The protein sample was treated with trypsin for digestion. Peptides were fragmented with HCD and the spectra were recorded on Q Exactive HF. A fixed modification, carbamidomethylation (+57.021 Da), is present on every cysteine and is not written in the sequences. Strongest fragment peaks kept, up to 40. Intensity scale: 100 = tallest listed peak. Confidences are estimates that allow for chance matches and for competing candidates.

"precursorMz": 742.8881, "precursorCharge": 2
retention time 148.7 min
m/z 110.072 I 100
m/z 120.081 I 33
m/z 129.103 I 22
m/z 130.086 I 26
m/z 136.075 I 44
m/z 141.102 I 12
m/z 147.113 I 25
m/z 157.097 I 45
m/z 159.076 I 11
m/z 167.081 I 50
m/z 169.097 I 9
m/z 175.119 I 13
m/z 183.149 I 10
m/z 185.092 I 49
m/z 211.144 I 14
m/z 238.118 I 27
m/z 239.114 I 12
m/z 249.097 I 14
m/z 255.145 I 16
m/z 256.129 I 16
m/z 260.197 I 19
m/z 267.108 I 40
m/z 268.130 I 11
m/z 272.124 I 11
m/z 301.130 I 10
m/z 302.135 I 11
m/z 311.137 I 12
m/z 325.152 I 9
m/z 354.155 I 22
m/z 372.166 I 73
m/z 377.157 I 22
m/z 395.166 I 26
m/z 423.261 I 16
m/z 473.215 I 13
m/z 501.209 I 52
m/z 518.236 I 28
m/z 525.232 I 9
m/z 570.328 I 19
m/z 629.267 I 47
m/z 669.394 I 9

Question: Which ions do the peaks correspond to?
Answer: Imm-F (120.081), y1-H2O (129.103), y1-NH3 (130.086), Imm-Y (136.075), y1 (147.113), a2 (157.097), b2-H2O (167.081), b2 (185.092), b3-H2O (238.118), b3 (256.129), y2 (260.197), internal EAA (272.124), internal TEA (302.135), b4-H2O (325.152), y3 (423.261), y4 (570.328), y5 (669.394)

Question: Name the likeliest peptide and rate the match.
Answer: PSASTTEAAVFYLK 0.99

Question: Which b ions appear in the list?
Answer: b2 and b3.

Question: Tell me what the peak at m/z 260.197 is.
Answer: That's y2 at m/z 260.197, in other words the last 2 residues (LK), charge 1+.

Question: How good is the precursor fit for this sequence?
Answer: Taking 742.8852 as the calculated m/z, the error equals +3.9 ppm.

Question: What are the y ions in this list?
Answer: y1, y2, y3, y4 and y5.